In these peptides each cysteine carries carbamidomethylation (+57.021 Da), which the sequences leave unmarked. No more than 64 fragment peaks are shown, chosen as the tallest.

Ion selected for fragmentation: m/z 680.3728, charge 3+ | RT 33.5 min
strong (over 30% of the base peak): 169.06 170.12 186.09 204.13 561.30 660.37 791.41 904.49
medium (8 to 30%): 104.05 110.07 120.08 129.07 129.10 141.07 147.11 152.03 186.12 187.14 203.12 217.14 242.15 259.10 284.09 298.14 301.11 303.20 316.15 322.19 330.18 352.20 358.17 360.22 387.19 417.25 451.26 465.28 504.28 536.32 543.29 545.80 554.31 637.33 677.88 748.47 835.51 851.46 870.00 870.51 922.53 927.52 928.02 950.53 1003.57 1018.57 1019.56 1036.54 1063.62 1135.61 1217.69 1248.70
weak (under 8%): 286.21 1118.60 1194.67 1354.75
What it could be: none found
Observed mass: 2038.097 Da

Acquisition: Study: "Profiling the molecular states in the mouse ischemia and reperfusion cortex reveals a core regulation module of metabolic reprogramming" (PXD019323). Sample organism: Mus musculus. Protein digestion was performed with trypsin. Which instrument and fragmentation? Q Exactive Plus and HCD.